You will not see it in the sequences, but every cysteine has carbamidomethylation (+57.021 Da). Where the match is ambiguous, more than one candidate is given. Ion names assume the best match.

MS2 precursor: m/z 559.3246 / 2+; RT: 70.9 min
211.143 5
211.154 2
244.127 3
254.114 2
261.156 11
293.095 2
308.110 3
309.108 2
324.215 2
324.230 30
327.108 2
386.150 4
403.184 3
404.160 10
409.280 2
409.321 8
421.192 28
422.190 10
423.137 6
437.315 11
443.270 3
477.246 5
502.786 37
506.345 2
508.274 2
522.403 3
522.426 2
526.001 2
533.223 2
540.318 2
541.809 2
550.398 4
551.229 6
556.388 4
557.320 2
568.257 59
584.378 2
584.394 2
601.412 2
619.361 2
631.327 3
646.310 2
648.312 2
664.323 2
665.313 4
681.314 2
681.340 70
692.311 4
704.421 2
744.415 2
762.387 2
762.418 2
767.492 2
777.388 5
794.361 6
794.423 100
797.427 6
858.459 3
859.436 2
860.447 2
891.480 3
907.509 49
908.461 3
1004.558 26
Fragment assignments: {"261.16": "y2 +NK", "421.19": "y3 +C", "568.26": "y4 +F", "681.34": "y5 +I", "794.42": "y6 +L", "907.51": "y7 +L", "1004.56": "y8 +P", "502.79": "y8++", "211.14": "b2 +LP", "324.23": "b3 +L", "437.32": "b4 +L", "550.40": "b5 +I", "244.13": "y2-NH3", "404.16": "y3-NH3", "551.23": "y4-NH3", "664.32": "y5-NH3", "777.39": "y6-NH3", "409.32": "a4", "522.40": "a5", "744.42": "internal-PLLIFC"}
Ranked matches:
1. LPLLIFCNK, probability 80%
2. IPLLIFCNK, probability 15%
Precursor neutral mass: 1116.635 Da

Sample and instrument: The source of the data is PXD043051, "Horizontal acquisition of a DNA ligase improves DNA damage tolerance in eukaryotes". Organism: Adineta vaga. Conditions of this sample: material: whole animal soluble protein extract. Digestion of the proteins employed trypsin. Instrument | timsTOF Pro.